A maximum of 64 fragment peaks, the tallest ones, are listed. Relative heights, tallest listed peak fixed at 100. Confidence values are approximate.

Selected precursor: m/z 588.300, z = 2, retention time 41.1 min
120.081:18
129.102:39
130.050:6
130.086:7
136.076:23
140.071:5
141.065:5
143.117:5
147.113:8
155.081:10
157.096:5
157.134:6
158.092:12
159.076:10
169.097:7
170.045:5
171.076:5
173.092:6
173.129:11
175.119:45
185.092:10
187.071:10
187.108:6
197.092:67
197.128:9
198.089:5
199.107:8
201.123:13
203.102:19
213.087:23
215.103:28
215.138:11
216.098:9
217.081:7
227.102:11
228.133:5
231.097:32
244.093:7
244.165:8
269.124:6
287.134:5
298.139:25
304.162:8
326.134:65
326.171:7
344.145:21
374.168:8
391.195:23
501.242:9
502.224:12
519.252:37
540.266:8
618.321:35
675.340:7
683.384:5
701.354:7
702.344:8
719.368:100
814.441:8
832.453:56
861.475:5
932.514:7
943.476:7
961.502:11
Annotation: y1 +R 175.12; y2 +E 304.16; y3 +S 391.20; y4 +Q 519.25; y5 +V 618.32; y6 +T 719.37; y7 +L 832.45; y8 +E 961.50; b2 +[Acetyl]-AT 215.10; b3 +E 344.15; y1-NH3 158.09; y2-NH3 287.13; y3-NH3 374.17; y4-H2O 501.24; y4-NH3 502.22; y6-H2O 701.35; y6-NH3 702.34; y7-H2O 814.44; y8-H2O 943.48; b2-H2O 197.09; b3-H2O 326.13; b5-H2O 540.27; a2 187.11; internal-TV-CO 173.13; internal-LT-H2O 197.13; internal-QS-H2O 198.09; internal-TV 201.12; internal-TE-CO 203.10; internal-TE-H2O 213.09; internal-LT 215.14; internal-QS 216.10; internal-SE 217.08; internal-VQ 228.13; internal-TE 231.10
Proposed peptide: [Acetyl]-ATELTVQSER
Match confidence: 99%
Matched intensity: 72%; Observed mass: 1174.585 Da; Order not fixed by the main ion series: A1-T2

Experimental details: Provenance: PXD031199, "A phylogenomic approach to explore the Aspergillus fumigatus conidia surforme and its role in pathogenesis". Experimental condition: material: conidial surface peptides (trypsin shaving); medium: potato dextrose agar. Protease: trypsin. Mass spectrometer used: Q Exactive HF.